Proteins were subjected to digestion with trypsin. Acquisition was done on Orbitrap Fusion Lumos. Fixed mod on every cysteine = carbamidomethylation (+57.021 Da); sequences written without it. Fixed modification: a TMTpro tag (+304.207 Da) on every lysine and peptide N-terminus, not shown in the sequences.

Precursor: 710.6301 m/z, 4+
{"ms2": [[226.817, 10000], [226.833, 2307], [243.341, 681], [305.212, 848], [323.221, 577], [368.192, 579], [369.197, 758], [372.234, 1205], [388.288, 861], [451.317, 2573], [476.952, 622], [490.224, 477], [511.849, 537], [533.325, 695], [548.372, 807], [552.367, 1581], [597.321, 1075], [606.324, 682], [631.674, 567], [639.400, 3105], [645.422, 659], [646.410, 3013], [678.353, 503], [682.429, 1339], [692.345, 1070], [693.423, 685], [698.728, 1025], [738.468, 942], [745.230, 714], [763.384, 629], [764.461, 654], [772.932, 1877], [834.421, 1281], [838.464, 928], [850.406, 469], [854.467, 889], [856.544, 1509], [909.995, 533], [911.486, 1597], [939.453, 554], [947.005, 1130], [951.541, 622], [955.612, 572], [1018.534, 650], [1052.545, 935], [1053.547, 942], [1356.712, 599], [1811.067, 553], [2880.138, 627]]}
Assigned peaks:
772.932 → b12++
911.486 → b14++
834.421 → y8
947.005 → b15++
692.345 → y6
854.467 → b13++
305.212 → whole tag
1018.534 → y10
763.384 → y7
Putative peptide: LADIGRVEESLGYNAIAAGFQGQR
Conf.: 0.90
Modified residues: only the fixed ones | Elemental formula: C118[13C]7H200N34[15N]2O39 | Calculated monoisotopic mass: 2838.4949 Da | Explained intensity: 17% | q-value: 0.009 | Measured neutral mass: 2838.491 Da | Order taken from the database: L1-G12, G19-R24